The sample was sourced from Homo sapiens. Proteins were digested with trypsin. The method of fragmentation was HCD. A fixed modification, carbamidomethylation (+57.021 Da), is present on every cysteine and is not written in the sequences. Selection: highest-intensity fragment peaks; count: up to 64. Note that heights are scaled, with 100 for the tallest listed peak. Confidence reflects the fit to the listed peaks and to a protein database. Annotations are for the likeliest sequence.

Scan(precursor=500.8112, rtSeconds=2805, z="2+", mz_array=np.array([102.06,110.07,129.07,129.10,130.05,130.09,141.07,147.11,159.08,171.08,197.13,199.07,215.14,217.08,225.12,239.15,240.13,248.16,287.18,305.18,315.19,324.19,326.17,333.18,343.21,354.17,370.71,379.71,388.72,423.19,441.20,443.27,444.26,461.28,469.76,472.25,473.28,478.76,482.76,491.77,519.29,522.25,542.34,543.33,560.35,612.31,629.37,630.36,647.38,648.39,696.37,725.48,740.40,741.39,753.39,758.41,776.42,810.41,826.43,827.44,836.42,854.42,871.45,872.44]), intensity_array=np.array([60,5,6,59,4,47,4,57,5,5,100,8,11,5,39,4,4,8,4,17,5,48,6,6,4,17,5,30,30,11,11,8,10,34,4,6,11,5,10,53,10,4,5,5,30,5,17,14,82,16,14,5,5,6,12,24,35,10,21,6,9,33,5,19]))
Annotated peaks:
147.11: y1
333.18: y3
129.10: y1-18
130.09: y1-17
239.15: b2-17
102.06: imm(E)
Likeliest peptide: VRLVLSGEK, probability 90%
Chemical formula: C44H81N13O13 | Precursor error: +0.2 ppm | Cleavages seen: 2 of 8 | Neutral mass: 999.608 Da | Order not shown by the fragments: V1-S6, G7-E8